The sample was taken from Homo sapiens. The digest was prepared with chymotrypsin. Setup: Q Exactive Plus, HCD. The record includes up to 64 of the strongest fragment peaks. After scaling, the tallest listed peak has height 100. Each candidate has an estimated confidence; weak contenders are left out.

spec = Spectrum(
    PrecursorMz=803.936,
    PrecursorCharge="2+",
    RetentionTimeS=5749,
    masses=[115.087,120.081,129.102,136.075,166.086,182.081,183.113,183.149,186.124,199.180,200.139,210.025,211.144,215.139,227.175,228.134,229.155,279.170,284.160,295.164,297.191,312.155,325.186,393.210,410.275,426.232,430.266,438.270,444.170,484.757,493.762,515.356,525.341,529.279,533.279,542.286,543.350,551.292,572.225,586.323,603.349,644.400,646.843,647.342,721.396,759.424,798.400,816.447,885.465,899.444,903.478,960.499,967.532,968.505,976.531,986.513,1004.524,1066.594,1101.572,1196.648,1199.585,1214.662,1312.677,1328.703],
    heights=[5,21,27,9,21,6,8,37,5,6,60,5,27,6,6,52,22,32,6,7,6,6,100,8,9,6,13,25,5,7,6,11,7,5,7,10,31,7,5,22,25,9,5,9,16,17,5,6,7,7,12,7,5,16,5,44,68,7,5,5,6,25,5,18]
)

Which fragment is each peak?
Imm-F (120.08), y1 (166.09), int PI-28 (183.15), int LI-28 (199.18), int IN-28 (200.14), int PI (211.14), int TL (215.14), int LI (227.18), int IN (228.13), y2 (279.17), int PIN (325.19), y3 (393.21), int TPIN (426.23), b4 (430.27), int PINL (438.27), b10-18^2 (493.76), a5 (515.36), b5-18 (525.34), b11-18^2 (542.29), b5 (543.35), b11^2 (551.29), y5-17 (586.32), y5 (603.35), b6 (644.40), b14^2 (721.40), b7 (759.42), b8 (816.45), b9-18 (885.47), b9 (903.48), a10 (976.53), b10-18 (986.51), b10 (1004.52), b11 (1101.57), b12-18 (1196.65), b12 (1214.66), b13 (1328.70)

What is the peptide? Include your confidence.
KSTLITDGSTPINLF
Confidence: high, 99%

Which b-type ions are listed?
b4, b5, b6, b7, b8, b9, b10, b11, b12, b13 and b14.

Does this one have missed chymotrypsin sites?
2 (after L4 and L14).

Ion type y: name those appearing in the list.
y1, y2, y3 and y5.